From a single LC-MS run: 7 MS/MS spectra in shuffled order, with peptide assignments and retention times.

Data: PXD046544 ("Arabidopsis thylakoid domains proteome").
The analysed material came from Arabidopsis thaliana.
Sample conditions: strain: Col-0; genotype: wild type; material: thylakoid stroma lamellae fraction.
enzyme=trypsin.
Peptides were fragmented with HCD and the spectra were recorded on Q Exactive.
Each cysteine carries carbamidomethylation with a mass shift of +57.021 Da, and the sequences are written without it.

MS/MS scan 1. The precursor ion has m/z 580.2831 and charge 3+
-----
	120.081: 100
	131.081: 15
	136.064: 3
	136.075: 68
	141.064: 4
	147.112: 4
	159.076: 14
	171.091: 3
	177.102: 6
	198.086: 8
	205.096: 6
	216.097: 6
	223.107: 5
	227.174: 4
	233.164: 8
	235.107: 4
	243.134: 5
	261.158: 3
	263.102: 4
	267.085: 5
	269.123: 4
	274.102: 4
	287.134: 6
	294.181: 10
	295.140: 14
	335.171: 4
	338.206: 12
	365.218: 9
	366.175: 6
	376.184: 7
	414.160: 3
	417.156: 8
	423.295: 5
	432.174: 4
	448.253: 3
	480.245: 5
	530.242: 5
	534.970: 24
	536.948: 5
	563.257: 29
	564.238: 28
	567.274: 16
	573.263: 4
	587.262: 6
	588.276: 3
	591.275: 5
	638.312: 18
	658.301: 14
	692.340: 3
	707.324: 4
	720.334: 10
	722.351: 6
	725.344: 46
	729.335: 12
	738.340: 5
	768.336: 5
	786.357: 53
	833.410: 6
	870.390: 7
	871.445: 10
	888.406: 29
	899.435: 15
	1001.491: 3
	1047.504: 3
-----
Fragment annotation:
147.112  y1 +K
294.181  y2 +F
365.218  y3 +A
480.245  y4 +D
567.274  y5 +S
638.312  y6 +A
725.344  y7 +S
888.406  y8 +Y
1001.491  y9 +L
159.076  b2 +GT
216.097  b3 +G
591.275  b6 +FLD
738.340  b7 +F
870.390  y8-H2O
141.064  b2-H2O
198.086  b3-H2O
573.263  b6-H2O
720.334  b7-H2O
833.410  b8-H2O
131.081  a2
177.102  int(GF-CO)
205.096  int(GF)
233.164  int(FL-CO)
235.107  int(DF-CO)
261.158  int(FL)
263.102  int(DF)
274.102  int(ASD)
376.184  int(FLD)
120.081  F immonium
136.075  Y immonium
Ranking:
1. GTGFLDFLYSASDAFK (very strong, 99%)
RT (min): 61.4

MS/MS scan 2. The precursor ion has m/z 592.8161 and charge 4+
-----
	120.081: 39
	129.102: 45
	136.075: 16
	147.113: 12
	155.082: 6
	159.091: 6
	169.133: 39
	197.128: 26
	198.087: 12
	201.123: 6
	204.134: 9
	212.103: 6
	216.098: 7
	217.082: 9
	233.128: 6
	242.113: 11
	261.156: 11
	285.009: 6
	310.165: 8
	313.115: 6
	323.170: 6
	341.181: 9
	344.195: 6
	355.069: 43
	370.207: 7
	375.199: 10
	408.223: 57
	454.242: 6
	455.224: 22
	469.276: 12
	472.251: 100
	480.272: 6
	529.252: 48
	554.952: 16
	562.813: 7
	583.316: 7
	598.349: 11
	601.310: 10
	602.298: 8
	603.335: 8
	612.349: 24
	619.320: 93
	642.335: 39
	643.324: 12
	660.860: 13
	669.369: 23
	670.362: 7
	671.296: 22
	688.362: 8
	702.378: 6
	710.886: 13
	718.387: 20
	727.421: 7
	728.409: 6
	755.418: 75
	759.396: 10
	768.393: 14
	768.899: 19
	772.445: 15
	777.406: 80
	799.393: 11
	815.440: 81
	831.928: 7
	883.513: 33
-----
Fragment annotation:
147.113  y1 +K
261.156  y2 +N
375.199  y3 +N
472.251  y4 +P
619.320  y5 +F
310.165  y5 2+
718.387  y6 +V
815.440  y7 +P
408.223  y7 2+
529.252  b4
642.335  b5 +I
755.418  b6 +I
883.513  b7 +K
562.813  b10 2+ +PGS
612.349  b11 2+ +V
669.369  b12 2+ +N
777.406  b14 2+ +TD
129.102  y1-H2O
454.242  y4-H2O
455.224  y4-NH3
602.298  y5-NH3
660.860  b12-NH3 2+
710.886  b13-H2O 2+
768.899  b14-NH3 2+
727.421  a6
155.082  int(PG)
169.133  int(PV-CO)
197.128  int(PV)
198.087  int(NT-H2O)
212.103  int(PN)
216.098  int(NT)
217.082  int(TD)
242.113  int(PGS)
341.181  int(PGSV)
344.195  int(PVF)
370.207  int(KPGS)
120.081  F immonium
159.091  W immonium
Ranking:
1. RWADIIKPGSVNTDPVFPNNK (very strong, 99%)
RT (min): 36.0

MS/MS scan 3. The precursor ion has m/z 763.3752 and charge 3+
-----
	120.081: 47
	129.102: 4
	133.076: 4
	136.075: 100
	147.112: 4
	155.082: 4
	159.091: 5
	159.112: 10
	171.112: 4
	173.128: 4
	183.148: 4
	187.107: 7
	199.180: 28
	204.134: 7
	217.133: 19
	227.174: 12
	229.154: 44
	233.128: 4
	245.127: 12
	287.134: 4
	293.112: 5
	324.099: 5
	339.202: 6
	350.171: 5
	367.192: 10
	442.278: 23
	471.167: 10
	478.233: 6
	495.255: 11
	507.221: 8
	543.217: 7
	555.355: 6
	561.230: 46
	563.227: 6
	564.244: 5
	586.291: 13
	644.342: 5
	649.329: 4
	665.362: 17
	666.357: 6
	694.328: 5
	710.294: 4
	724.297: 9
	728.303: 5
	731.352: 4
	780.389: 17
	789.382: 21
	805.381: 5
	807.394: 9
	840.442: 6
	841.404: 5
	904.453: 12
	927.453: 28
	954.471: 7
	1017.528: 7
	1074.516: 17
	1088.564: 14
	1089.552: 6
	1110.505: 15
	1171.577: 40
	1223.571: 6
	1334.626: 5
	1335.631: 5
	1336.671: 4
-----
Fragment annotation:
147.112  y1 +K
204.134  y2 +G
367.192  y3 +Y
495.255  y4 +Q
665.362  y6 +GI
780.389  y7 +D
927.453  y8 +F
1074.516  y9 +F
1171.577  y10 +P
586.291  y10 2+
1334.626  y11 +Y
227.174  b2 +II
644.342  b6
807.394  b7 +Y
954.471  b8 +F
129.102  y1-H2O
187.107  y2-NH3
350.171  y3-NH3
478.233  y4-NH3
789.382  b7-H2O
199.180  a2
171.112  int(AV)
217.133  int(PF-CO)
245.127  int(PF)
324.099  int(CY)
471.167  int(CYF)
507.221  int(PFFD)
564.244  int(PFFDG)
120.081  F immonium
136.075  Y immonium
1335.631  y11 isotope
Ranking:
1. IISAVCYFYPFFDGIQYGK (very strong, 99%)
RT (min): 60.9

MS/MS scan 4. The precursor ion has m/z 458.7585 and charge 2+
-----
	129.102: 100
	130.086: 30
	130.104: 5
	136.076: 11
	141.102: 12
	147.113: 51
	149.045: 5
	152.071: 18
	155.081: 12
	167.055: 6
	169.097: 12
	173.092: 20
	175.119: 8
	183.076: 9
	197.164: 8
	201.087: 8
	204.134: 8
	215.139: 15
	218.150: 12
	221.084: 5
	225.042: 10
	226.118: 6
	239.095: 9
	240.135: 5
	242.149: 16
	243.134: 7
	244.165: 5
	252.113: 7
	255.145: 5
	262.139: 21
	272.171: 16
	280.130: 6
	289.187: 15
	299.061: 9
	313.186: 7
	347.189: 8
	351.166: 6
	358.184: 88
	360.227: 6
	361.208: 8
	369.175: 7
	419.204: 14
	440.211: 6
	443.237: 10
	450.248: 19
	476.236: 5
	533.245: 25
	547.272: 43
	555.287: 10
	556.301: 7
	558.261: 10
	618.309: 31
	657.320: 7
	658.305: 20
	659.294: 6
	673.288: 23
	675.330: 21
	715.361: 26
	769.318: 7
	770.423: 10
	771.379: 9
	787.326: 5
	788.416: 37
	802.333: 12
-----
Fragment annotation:
147.113  y1 +K
262.139  y2 +D
361.208  y3 +V
547.272  y5 +GE
675.330  y6 +Q
788.416  y7 +L
129.102  y1-H2O
130.086  y1-NH3
657.320  y6-H2O
658.305  y6-NH3
450.248  p-NH3 2+
130.104  y1-H2O isotope
Ranking:
1. KLQGEVDK (very strong, 99%)
RT (min): 7.3

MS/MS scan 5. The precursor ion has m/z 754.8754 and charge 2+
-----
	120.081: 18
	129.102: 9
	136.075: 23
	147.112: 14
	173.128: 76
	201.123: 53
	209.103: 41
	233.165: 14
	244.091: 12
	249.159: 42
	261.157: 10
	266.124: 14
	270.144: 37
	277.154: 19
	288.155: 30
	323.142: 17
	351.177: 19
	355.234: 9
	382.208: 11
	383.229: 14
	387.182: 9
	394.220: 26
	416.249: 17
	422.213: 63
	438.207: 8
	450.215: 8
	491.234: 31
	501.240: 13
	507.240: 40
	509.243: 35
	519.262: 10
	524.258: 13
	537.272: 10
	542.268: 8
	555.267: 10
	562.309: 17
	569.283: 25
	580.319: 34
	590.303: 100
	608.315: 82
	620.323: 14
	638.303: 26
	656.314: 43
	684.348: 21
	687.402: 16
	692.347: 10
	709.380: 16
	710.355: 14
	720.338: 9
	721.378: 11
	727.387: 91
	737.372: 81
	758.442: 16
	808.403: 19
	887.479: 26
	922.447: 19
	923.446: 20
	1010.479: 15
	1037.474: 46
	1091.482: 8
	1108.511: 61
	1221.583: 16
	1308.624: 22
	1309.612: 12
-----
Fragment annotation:
147.112  y1 +K
450.215  y4 +SSE
507.240  y5 +G
620.323  y6 +I
721.378  y7 +T
808.403  y8 +S
922.447  y9 +N
1037.474  y10 +D
1108.511  y11 +A
1221.583  y12 +L
1308.624  y13 +S
201.123  b2 +SL
288.155  b3 +S
129.102  y1-H2O
1091.482  y11-NH3
270.144  b3-H2O
383.229  b4-H2O
173.128  a2
923.446  y9 isotope
Ranking:
1. SLSLADNSTIGSSEK (very strong, 99%)
RT (min): 24.5

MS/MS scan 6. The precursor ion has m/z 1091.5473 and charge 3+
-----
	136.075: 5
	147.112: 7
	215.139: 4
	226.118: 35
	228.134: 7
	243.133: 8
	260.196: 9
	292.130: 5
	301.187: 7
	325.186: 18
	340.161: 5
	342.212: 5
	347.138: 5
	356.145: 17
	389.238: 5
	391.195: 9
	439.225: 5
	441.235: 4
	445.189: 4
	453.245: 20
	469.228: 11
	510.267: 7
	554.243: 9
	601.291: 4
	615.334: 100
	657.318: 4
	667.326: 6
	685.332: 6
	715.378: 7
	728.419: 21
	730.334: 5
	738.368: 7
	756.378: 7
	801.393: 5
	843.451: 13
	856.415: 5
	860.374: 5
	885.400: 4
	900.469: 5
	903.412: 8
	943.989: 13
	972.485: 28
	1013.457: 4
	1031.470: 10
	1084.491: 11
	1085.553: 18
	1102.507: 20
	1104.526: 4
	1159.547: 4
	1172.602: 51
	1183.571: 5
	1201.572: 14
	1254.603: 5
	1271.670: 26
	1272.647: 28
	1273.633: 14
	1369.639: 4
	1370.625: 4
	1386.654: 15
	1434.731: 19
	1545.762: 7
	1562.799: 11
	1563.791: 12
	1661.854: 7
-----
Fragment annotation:
147.112  y1 +K
260.196  y2 +I
389.238  y3 +E
615.334  y5 +PE
728.419  y6 +I
843.451  y7 +D
972.485  y8 +E
1172.602  y10 +SI
1271.670  y11 +V
1434.731  y12 +Y
1562.799  y13 +Q
1661.854  y14 +V
943.989  y16 2+ +PQ
243.133  b2 +EL
685.332  b6
756.378  b7 +A
903.412  b8 +M(ox)
1031.470  b9 +Q
1102.507  b10 +A
1201.572  b11 +V
1386.654  b13 +AN
1545.762  y13-NH3
1563.791  y28-NH3 2+
554.243  b5-H2O
667.326  b6-H2O
738.368  b7-H2O
885.400  b8-H2O
1013.457  b9-H2O
1084.491  b10-H2O
1183.571  b11-H2O
1254.603  b12-H2O
1369.639  b13-NH3
215.139  a2
226.118  int(PQ)
228.134  int(QV)
292.130  int(QY)
325.186  int(PQV)
340.161  int(NPQ)
347.138  int(AM(ox)Q)
356.145  int(PEE)
391.195  int(VQY)
439.225  int(NPQV)
445.189  int(SIED)
453.245  int(PQVQ)
469.228  int(IPEE)
715.378  int(PQVQYV)
136.075  Y immonium
Ranking:
1. ELVDDLAM(ox)QAVANPQVQYVSIEDIPEEIK (very strong, 99%)
RT (min): 51.7

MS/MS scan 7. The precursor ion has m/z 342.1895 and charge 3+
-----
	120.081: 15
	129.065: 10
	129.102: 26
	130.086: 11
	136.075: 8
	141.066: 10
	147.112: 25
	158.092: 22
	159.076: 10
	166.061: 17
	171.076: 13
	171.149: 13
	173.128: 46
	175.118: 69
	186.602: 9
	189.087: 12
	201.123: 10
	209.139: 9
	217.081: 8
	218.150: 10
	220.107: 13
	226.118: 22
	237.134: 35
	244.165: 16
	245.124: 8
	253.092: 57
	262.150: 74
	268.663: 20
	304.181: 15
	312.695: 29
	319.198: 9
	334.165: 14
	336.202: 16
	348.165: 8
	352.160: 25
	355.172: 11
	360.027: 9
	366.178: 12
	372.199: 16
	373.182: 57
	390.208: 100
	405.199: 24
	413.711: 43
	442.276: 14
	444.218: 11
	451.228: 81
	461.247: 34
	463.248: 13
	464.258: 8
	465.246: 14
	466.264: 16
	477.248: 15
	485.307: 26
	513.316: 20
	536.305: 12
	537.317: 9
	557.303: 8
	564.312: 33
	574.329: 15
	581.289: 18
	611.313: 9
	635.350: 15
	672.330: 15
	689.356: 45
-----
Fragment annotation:
175.118  y1 +R
262.150  y2 +S
390.208  y3 +Q
461.247  y4 +A
574.329  y5 +L
689.356  y6 +D
413.711  y7 2+ +H
463.248  y8 2+ +V
336.202  b3 +VVH
451.228  b4 +D
226.118  b4 2+
564.312  b5 +L
635.350  b6 +A
158.092  y1-NH3
245.124  y2-NH3
372.199  y3-H2O
373.182  y3-NH3
186.602  y3-H2O 2+
444.218  y4-NH3
557.303  y5-NH3
672.330  y6-NH3
405.199  y7-NH3 2+
171.149  a2
209.139  int(VH-CO)
237.134  int(VH)
253.092  int(HD)
352.160  int(VHD)
366.178  int(HDL)
465.246  int(VHDL)
Ranking:
1. VVHDLAQSR (very strong, 99%)
RT (min): 9.0